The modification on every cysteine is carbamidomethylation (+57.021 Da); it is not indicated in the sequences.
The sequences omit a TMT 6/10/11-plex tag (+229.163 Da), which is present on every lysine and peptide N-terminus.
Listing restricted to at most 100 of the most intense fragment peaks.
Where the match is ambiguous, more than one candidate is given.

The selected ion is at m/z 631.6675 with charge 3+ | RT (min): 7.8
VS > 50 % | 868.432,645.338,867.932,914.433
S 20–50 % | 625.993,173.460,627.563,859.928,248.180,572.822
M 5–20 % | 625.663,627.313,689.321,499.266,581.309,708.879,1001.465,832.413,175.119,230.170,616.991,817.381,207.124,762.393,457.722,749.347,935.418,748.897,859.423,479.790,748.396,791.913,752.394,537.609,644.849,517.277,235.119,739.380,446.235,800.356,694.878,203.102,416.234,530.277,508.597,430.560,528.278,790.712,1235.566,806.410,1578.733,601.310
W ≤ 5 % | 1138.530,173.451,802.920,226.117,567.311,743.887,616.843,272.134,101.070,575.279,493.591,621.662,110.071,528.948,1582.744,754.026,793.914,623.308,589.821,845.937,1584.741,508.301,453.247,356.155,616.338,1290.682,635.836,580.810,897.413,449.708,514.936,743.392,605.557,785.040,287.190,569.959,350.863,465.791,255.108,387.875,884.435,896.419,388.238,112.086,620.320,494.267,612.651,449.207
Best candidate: GENAKGESGQSTNR (near certain)
Mods: only the fixed ones; Elemental formula: C70[13C]8H131N23[15N]2O29; Calculated mass: 1891.9754 Da; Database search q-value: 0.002; From protein: Semenogelin-1 (SEMG1, P04279); Observed mass: 1891.981 Da
Fragment matches: {"175.119": "y1", "749.347": "y7", "935.418": "y9", "739.380": "y12++", "287.190": "b1", "416.234": "b2", "530.277": "b3", "601.310": "b4", "479.790": "b5++", "508.301": "b6++", "572.822": "b7++", "616.338": "b8++", "644.849": "b9++", "708.879": "b10++", "752.394": "b11++", "802.920": "b12++", "272.134": "y2-NH3", "743.392": "b11-H2O++", "743.887": "b11-NH3++", "793.914": "b12-H2O++", "388.238": "a2", "625.663": "precursor-H2O+++", "625.993": "precursor-NH3+++", "101.070": "immonium Q", "112.086": "immonium R-NH3", "230.170": "tag ion", "616.843": "b8++ isotope"}

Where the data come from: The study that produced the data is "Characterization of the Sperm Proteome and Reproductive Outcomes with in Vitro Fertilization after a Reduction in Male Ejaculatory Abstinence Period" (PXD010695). The material is from Homo sapiens. Recorded for this sample: material: sperm from semen; clinical group: normal. Cleavage enzyme: trypsin. MS2 spectra: HCD, acquired on Orbitrap Fusion.